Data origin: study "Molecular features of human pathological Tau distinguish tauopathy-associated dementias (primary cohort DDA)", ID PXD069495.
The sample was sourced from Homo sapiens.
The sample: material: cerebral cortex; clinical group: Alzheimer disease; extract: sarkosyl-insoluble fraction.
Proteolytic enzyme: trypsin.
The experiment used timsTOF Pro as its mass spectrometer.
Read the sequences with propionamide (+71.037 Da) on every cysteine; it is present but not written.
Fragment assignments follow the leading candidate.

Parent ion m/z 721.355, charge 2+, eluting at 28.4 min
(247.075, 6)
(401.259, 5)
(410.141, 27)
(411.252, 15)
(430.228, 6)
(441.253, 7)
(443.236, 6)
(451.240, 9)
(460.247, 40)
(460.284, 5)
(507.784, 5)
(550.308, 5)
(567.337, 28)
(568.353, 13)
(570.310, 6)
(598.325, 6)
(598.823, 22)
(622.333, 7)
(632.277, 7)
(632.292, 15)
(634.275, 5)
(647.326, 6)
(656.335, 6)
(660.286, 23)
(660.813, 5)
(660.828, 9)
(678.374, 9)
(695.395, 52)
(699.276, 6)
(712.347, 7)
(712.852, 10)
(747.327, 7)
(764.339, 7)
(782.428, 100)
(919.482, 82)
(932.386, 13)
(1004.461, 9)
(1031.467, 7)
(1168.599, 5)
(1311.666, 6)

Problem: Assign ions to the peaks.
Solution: 247.08 (b2); 410.14 (b3); 411.25 (y3); 451.24 (y8-H2O(2+)); 460.25 (y8(2+)); 507.78 (y9-H2O(2+)); 550.31 (y5-NH3); 567.34 (y5); 598.33 (y10(2+)); 632.29 (a5); 647.33 (y11-NH3(2+)); 660.29 (b5); 678.37 (y6-NH3); 695.40 (y6); 712.35 (p-H2O(2+)); 712.85 (p-NH3(2+)); 747.33 (b6); 782.43 (y7); 919.48 (y8); 932.39 (b8); 1031.47 (b9)

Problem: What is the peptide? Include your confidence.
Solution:
1) MDYLHSQGVVHR, high